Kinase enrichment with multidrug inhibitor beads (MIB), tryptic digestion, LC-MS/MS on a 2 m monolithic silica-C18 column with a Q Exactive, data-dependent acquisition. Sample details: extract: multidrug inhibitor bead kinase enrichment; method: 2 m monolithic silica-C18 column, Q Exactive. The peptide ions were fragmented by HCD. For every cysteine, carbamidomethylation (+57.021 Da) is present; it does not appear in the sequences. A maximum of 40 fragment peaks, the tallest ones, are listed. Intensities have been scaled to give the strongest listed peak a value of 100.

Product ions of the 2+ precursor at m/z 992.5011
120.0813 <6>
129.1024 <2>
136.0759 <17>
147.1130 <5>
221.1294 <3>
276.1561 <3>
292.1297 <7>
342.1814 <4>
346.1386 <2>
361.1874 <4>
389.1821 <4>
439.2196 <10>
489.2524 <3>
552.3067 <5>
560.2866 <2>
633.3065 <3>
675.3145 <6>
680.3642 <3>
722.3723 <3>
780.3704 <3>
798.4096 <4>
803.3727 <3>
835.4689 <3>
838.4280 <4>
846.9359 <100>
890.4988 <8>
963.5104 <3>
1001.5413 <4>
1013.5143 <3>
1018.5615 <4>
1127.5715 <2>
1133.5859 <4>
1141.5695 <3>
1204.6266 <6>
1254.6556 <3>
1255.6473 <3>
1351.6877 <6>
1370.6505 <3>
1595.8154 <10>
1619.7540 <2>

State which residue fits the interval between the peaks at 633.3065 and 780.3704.
The gap amounts to 147.0639; the matching residue is phenylalanine (F) at residue mass 147.0684.

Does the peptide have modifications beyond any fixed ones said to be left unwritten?
The answer is no.

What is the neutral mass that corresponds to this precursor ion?
It comes to 1982.988 Da, via (m/z − 1.00728) × 2.

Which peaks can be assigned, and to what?
y1 +K at 147.1130; y2 +E at 276.1561; y3 +Y at 439.2196; y4 +I at 552.3067; y5 +Q at 680.3642; y7 +PI at 890.4988; y8 +Q at 1018.5615; y9 +D at 1133.5859; y10 +A at 1204.6266; y11 +F at 1351.6877; y13 +PF at 1595.8154; y13²⁺ at 798.4096; y14²⁺ +P at 846.9359; b3 +AGY at 292.1297; b4 +P at 389.1821; b6 +PF at 633.3065; b7 +F at 780.3704; y1-H2O at 129.1024; y8-NH3 at 1001.5413; y14-NH3²⁺ at 838.4280; a4 at 361.1874; int PPF at 342.1814; int PPFF at 489.2524; int PPFFA at 560.2866; int PPFFAD at 675.3145; imm. F at 120.0813; imm. Y at 136.0759

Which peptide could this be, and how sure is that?
AGYPPFFADQPIQIYEK
Confidence in the match: 99%
Alternatives: none

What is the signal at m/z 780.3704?
m/z 780.3704, ion b7, the first 7 residues (AGYPPFF), charge 1+.

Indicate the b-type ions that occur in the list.
b3, b4, b6 and b7.

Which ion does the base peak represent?
The peak at m/z 846.9359 is assigned to y14²⁺, which represents the last 14 residues (PPFFADQPIQIYEK), charge 2+.

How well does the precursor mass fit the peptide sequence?
With a calculated m/z of 992.4962, the error comes to +5.0 ppm.